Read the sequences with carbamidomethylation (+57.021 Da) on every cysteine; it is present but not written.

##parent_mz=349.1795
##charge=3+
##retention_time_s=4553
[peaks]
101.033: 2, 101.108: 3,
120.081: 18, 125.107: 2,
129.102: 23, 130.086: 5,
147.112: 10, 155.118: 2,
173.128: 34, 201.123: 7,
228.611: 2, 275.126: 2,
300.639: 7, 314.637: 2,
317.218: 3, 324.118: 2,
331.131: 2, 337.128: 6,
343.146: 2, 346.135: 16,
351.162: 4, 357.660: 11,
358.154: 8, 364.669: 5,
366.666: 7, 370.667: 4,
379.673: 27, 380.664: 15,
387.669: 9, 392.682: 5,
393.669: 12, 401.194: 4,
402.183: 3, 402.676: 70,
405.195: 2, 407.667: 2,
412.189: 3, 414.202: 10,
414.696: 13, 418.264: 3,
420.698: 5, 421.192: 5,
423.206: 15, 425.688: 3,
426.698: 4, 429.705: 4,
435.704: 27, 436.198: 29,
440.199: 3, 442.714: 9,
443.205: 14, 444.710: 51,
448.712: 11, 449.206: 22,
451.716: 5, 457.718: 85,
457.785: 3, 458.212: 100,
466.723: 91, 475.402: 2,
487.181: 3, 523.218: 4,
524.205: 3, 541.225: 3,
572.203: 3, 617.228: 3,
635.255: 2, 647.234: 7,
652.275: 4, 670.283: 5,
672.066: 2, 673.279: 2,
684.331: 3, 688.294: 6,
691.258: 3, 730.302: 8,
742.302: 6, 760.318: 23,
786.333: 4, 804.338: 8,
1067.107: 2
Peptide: LSIFETGIK with a calcium ion in place of two protons (+37.947 Da) (unlocalised)
Probability correct: 0.90
Competing matches: none in contention
Protein: ATP synthase subunit beta, chloroplastic (atpB, P06284); Protein's organism: Marchantia polymorpha; Neutral mass: 1044.517 Da
Interpreted peaks:
- 101.108: imm. K
- 120.081: imm. F
- 129.102: y1-18
- 130.086: y1-17
- 147.112: y1
- 173.128: a2
- 201.123: b2
- 317.218: y3
- 357.660: y6-18^2+
- 358.154: y6-17^2+
- 366.666: y6^2+
- 414.202: y7-18^2+
- 414.696: y7-17^2+
- 418.264: y4
- 423.206: y7^2+
- 457.718: y8-18^2+
- 458.212: y8-17^2+
- 466.723: y8^2+
- 786.333: b7

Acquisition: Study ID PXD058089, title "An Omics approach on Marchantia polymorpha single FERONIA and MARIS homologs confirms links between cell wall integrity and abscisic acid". Sampled organism(s): Marchantia polymorpha. Sample details: run type: fraction series; material: thallus with rhizoids; pooled conditions: Tak-1, Tak-2, Mpfer-1, Mpmri-1; extract: strong cation exchange fractionation; fraction: SCX fraction 8. Enzyme used for proteolysis: trypsin. Instrument: Q Exactive Plus, HCD.